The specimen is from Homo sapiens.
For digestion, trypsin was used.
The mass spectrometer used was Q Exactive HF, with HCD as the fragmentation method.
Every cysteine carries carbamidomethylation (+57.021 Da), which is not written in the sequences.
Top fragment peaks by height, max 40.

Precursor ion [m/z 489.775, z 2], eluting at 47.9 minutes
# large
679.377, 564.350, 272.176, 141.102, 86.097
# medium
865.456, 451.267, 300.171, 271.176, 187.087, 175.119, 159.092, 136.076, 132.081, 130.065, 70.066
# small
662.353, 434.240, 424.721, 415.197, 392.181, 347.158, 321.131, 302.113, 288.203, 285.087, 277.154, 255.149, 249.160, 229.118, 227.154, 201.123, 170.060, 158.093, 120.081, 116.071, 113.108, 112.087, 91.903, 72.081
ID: LWDLYLR
Assignment confidence: very strong, 99%
PTMs: none
Elemental formula: C48H71N11O11
Theoretical neutral mass: 977.5335 Da
Intensity explained: 69%
From protein: Protein polybromo-1 (PBRM1, Q86U86)
Protein's organism: Homo sapiens
Measured neutral mass: 977.535 Da
Peaks accounted for:
| m/z | ion |
|---|---|
| 175.119 | y1 |
| 288.203 | y2 |
| 451.267 | y3 |
| 564.350 | y4 |
| 679.377 | y5 |
| 865.456 | y6 |
| 300.171 | b2 |
| 415.197 | b3 |
| 158.093 | y1-NH3 |
| 271.176 | y2-NH3 |
| 434.240 | y3-NH3 |
| 662.353 | y5-NH3 |
| 424.721 | y6-NH3++ |
| 272.176 | a2 |
| 201.123 | int DL-CO |
| 229.118 | int DL |
| 249.160 | int LY-CO |
| 277.154 | int LY |
| 302.113 | int WD |
| 392.181 | int DLY |
| 86.097 | L/I immonium |
| 112.087 | R-NH3 immonium |
| 136.076 | Y immonium |
| 159.092 | W immonium |